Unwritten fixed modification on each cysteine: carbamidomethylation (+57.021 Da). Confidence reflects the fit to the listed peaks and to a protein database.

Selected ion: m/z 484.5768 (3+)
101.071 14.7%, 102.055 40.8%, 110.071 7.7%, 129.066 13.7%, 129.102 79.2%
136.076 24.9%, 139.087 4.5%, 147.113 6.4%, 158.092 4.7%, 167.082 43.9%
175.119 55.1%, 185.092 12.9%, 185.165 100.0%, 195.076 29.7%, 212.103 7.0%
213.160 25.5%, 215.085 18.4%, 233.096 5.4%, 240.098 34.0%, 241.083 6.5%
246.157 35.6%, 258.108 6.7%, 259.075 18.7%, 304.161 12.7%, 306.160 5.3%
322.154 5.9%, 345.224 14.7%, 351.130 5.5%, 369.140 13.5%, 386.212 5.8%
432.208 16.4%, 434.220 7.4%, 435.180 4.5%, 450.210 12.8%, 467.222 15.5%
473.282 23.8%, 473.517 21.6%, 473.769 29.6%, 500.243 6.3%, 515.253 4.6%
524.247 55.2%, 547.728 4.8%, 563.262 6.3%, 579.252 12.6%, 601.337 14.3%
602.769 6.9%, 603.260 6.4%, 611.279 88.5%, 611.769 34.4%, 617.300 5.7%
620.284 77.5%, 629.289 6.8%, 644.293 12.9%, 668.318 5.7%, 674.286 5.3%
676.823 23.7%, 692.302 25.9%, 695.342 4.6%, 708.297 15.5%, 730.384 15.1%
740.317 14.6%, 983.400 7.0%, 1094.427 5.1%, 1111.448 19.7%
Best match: VIKQENESGYER 99%
PTMs: none
Intensity explained: 53%
Bonds covered: 10 of 11
From protein: Heterogeneous nuclear ribonucleoprotein U-like protein 1 (HNRNPUL1, Q9BUJ2)
Residues: 115-126
Order taken from the database: E5-N6
Matched peaks: y1 = 175.119, y2 = 304.161, y3 = 467.222, y4 = 524.247, y5 = 611.279, y6 = 740.317, y8 = 983.400, y9 = 1111.448, y10++ = 620.284, y11++ = 676.823, b2 = 213.160, y1-NH3 = 158.092, y9-NH3 = 1094.427, y9-NH3++ = 547.728, y10-NH3++ = 611.769, y11-NH3++ = 668.318, a2 = 185.165, internal QE-H2O = 240.098, internal QE = 258.108, internal KQEN = 500.243, imm(Q) = 101.071, imm(E) = 102.055, imm(Y) = 136.076

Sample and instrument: Sample from Homo sapiens. Sample details: strain: HEK293T; medium: DMEM with 10% fetal calf serum and 2 mM glutamine; method: Q Exactive, HCD, label-free. Fragment ions were generated by HCD.